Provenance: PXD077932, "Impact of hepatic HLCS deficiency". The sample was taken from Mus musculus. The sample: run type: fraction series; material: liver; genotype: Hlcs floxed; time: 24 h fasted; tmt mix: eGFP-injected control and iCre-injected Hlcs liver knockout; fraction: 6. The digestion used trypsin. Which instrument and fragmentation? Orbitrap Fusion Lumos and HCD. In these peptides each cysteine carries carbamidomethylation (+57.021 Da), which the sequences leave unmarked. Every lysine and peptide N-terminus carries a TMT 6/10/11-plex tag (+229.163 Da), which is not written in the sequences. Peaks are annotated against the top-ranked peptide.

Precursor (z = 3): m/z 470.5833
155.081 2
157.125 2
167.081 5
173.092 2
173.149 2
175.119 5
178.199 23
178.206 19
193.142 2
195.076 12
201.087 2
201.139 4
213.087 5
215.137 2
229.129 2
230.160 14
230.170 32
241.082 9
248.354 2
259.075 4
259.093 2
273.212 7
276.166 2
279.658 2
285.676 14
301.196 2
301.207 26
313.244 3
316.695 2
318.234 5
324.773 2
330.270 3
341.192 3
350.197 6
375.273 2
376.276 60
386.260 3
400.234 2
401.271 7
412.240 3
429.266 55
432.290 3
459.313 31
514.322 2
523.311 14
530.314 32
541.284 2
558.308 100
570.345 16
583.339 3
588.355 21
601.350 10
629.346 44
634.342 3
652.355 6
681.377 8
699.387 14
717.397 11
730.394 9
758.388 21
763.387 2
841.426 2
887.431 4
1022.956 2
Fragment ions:
- 173.092: internal EA-CO
- 201.087: internal EA
- 230.170: tag ion
- 241.082: internal EE-H2O
- 259.093: internal EE
- 273.212: a1
- 301.207: b1
- 376.276: y1
- 401.271: a2
- 412.240: b2-NH3
- 429.266: b2
- 459.313: y2-CH4SO
- 523.311: y2
- 530.314: a3
- 541.284: b3-NH3
- 558.308: b3
- 588.355: y3-CH4SO
- 601.350: a4
- 629.346: b4
- 634.342: y3-H2O
- 652.355: y3
- 717.397: y4-CH4SO
- 730.394: a5
- 758.388: b5
- 763.387: y4-H2O
- 887.431: b6
Match: AQEAEEM[+15.9949]K
Match confidence: 99%
Modified residues: oxidation on M7
Elemental formula: C53[13C]8H102N12[15N]2O21S
Calculated mass: 1408.7274 Da
Explained intensity: 72%
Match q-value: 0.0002
Protein: Torsin-1A-interacting protein 1 (Tor1aip1, Q921T2)
Stretches of unproven order: none